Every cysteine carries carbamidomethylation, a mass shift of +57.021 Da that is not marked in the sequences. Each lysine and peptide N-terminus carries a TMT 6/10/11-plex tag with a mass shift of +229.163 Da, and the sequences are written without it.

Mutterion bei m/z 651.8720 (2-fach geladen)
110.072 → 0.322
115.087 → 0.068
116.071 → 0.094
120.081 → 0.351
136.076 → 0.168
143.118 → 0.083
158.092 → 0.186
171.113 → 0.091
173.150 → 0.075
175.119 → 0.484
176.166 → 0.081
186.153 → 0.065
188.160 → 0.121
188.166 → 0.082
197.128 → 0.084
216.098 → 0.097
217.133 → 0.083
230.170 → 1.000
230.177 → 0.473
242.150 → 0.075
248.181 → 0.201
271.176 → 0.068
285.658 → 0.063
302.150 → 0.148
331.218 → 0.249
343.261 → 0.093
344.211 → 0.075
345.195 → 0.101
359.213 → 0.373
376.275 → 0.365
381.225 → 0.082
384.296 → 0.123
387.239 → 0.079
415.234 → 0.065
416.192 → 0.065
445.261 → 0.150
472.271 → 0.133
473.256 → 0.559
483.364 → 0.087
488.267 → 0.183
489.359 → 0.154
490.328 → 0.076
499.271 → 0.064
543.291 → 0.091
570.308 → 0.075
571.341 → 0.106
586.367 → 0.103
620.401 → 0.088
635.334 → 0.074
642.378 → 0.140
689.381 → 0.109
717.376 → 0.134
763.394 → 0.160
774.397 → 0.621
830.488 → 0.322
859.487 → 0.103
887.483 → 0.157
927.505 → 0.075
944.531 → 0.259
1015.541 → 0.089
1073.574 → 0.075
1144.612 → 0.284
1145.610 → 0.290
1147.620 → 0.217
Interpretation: ENPFGIQIR (very strong, 99%)
PTMs: only the fixed ones | Formula: C56[13C]4H96N15[15N]O16 | Theoretical neutral mass: 1301.7295 Da | Error: -0.0 ppm | Bonds covered: 8 of 8 | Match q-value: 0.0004 | From protein: Sucrase-isomaltase, intestinal (SI, P14410) | Residues: 1069-1077 | Measured neutral mass: 1301.729 Da | Residues the ladder does not order: none
Assignments: F immonium at 120.081 | y1-NH3 at 158.092 | y1 at 175.119 | cleaved tag at 230.170 | y2-NH3 at 271.176 | internal PFG at 302.150 | a1 at 331.218 | b1 at 359.213 | internal PFGI at 415.234 | internal NPFG at 416.192 | a2 at 445.261 | b2 at 473.256 | internal PFGIQ at 543.291 | b3 at 570.308 | y5 at 586.367 | a4 at 689.381 | b4 at 717.376 | b5 at 774.397 | y7 at 830.488 | a6 at 859.487 | b6 at 887.483 | y8-NH3 at 927.505 | y8 at 944.531 | b7 at 1015.541

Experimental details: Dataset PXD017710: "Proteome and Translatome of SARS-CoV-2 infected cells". Biological source: Homo sapiens. Sample details: run type: fraction series; material: cells; fraction: 5. Digestion was done with trypsin. The peptide ions were fragmented by HCD; the mass spectrometer was Q Exactive HF.